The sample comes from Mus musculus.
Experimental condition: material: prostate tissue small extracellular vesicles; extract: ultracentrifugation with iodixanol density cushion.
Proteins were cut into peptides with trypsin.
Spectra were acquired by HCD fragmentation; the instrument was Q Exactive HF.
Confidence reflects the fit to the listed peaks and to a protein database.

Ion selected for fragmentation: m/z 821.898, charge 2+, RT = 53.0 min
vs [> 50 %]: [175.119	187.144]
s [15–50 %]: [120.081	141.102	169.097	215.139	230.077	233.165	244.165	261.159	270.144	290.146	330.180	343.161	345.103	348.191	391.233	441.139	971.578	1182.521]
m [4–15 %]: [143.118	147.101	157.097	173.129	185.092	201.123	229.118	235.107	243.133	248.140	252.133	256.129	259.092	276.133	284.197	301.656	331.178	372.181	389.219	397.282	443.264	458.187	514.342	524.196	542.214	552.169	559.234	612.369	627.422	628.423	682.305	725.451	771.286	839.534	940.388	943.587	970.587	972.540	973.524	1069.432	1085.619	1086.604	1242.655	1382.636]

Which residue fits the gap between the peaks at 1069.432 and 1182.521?
It works out to 113.089, which fits leucine or isoleucine (L/I) (residue mass 113.084).

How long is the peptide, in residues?
13 residues in total.

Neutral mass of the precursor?
Mass (neutral) 1641.781 Da, computed as (m/z − 1.00728) × 2.

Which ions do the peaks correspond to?
imm. F = 120.08; a2 = 233.17; y2 = 244.17; b2 = 261.16; b3-18 = 330.18; b3 = 348.19; y3 = 391.23; b4-18 = 443.26; y5 = 682.31; y7 = 940.39; y8 = 1069.43; y9 = 1182.52; y11 = 1382.64

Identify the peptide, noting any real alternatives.
  IFSILEEEC[Carbamidomethyl]MFPK (0.99)

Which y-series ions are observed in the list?
y2, y3, y5, y7, y8, y9 and y11.

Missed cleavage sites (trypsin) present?
None present.

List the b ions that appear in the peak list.
b2 and b3.